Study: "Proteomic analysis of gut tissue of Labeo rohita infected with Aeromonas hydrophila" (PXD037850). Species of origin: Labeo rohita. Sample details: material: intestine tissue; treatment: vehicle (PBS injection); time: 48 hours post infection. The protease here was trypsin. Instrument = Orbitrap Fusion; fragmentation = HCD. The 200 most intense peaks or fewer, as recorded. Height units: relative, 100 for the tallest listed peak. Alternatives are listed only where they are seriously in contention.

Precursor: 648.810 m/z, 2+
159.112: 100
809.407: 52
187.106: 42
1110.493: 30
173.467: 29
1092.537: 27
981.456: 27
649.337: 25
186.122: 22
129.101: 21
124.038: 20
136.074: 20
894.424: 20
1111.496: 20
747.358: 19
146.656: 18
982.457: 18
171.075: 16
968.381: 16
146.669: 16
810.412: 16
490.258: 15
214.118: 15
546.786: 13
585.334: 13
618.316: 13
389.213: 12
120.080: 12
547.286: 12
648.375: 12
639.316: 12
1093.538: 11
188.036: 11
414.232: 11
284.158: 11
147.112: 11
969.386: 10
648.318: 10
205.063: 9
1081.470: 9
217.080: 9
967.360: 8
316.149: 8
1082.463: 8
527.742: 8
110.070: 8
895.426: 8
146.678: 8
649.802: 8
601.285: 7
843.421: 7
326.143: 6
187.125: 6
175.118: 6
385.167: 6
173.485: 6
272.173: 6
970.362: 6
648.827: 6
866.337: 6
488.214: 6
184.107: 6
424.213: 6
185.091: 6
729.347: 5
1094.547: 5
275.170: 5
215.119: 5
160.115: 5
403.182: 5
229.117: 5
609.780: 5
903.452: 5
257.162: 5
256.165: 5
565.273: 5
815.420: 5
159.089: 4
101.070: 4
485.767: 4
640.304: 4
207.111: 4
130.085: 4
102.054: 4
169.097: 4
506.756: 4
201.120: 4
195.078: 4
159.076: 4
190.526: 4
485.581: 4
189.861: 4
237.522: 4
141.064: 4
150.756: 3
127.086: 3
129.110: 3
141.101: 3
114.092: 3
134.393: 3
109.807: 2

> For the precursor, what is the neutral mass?
1295.605 Da, calculated as (m/z − 1.00728) × 2.

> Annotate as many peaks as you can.
101.070 Imm-Q, 102.054 Imm-E, 120.080 Imm-F, 129.101 y1-H2O, 130.085 y1-NH3, 147.112 y1, 159.112 a2, 160.115 a2 M+1, 169.097 b2-H2O, 187.106 b2, 275.170 y2, 316.149 b3, 385.167 b4-H2O, 389.213 y3, 403.182 b4, 490.258 y4, 601.285 y5-NH3, 618.316 y5, 729.347 y6-H2O, 747.358 y6, 894.424 y7, 895.426 y7 M+1, 981.456 y8, 982.457 y8 M+1, 1110.493 y9, 1111.496 y9 M+1

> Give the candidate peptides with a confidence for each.
1) SVESFEQTNQK [0.99]

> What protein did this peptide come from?
C-type lectin domain family 4 member M (H4Q32_023008, A0ABQ8MT42), residues 341 to 351; number of other genes with the same peptide: 1.

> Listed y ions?
y1, y2, y3, y4, y5, y6, y7, y8 and y9.

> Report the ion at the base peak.
For m/z 159.112, the assignment is a2: the first 2 residues (SV), charge 1+, minus CO.

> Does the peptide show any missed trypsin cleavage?
Missed cleavages: none.